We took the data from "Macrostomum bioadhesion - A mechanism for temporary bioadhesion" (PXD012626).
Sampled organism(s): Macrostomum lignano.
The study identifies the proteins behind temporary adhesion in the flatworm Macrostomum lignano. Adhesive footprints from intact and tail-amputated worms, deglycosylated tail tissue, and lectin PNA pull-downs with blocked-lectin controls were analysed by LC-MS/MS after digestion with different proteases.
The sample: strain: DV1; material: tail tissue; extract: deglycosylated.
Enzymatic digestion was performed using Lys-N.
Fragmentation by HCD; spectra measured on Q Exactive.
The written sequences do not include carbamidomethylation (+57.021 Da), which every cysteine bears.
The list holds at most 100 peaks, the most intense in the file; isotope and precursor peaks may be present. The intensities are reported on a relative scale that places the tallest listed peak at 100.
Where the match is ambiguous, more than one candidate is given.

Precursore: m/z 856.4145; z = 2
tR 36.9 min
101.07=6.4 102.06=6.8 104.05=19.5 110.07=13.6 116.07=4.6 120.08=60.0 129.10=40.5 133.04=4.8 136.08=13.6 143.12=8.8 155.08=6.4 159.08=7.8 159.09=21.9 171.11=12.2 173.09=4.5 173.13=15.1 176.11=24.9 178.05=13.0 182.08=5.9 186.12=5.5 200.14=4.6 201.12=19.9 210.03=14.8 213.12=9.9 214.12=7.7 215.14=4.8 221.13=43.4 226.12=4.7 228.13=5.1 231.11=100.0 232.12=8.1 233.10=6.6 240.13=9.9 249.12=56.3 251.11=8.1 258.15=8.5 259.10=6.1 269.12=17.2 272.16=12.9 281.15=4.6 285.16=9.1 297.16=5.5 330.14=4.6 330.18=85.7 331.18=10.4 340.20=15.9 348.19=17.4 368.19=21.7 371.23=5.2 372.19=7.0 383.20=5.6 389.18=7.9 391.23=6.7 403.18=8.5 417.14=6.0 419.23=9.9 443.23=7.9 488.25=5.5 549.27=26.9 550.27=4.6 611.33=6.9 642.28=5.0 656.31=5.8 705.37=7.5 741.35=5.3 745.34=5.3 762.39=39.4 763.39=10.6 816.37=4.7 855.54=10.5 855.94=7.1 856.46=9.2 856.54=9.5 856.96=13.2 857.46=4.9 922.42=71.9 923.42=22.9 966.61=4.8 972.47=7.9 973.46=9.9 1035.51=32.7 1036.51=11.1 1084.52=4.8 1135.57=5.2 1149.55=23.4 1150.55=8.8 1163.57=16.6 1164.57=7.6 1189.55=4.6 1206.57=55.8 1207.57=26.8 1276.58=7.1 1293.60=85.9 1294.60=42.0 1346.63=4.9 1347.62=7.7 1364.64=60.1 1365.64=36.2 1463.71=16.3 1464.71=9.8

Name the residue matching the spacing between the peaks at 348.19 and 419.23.
Subtraction gives 71.04, which matches the residue mass of alanine (A) (71.04).

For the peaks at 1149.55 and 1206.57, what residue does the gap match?
The difference is 57.02, which corresponds to glycine (G), residue mass 57.02.

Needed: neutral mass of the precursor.
Taking the proton mass 1.00728 off the m/z and then multiplying by 2 gives 1710.814 Da.

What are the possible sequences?
FTVASGNLCGRPGNVY (secure)

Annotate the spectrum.
182.08 y1, 281.15 y2, 549.27 y5, 705.37 y6, 762.39 y7, 922.42 y8, 1035.51 y9, 1149.55 y10, 1206.57 y11, 1293.60 y12, 1364.64 y13, 1463.71 y14, 249.12 b2, 348.19 b3, 419.23 b4, 1163.57 b11, 1189.55 y11-NH3, 1276.58 y12-NH3, 1346.63 y13-H2O, 1347.62 y13-NH3, 231.11 b2-H2O, 330.18 b3-H2O, 488.25 b5-H2O, 221.13 a2, 391.23 a4, 1135.57 a11, 143.12 internal-VA-CO, 155.08 internal-PG, 159.08 internal-AS, 171.11 internal-VA, 173.13 internal-TV-CO, 186.12 internal-NV-CO, 200.14 internal-NL-CO, 201.12 internal-TV, 214.12 internal-NV, 228.13 internal-NL, 240.13 internal-VAS-H2O, 258.15 internal-VAS, 259.10 internal-SGN, 269.12 internal-PGN, 272.16 internal-TVA, 285.16 internal-GNL, 330.14 internal-ASGN, 368.19 internal-PGNV, 372.19 internal-SGNL, 120.08 immonium F, 133.04 immonium C(cam), 136.08 immonium Y, 232.12 b2-H2O iso1, 331.18 b3-H2O iso1, 550.27 y5 iso1, 763.39 y7 iso1, 923.42 y8 iso1, 1036.51 y9 iso1, 1150.55 y10 iso1, 1164.57 b11 iso1, 1207.57 y11 iso1, 1294.60 y12 iso1, 1365.64 y13 iso1, 1464.71 y14 iso1

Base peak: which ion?
The signal at m/z 231.11 corresponds to b2-H2O, namely the first 2 residues (FT), charge 1+ after loss of water.

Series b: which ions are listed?
b2, b3, b4 and b11.

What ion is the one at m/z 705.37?
Identity of m/z 705.37: y6 - the last 6 residues (RPGNVY), charge 1+.

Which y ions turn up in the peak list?
y1, y2, y5, y6, y7, y8, y9, y10, y11, y12, y13 and y14.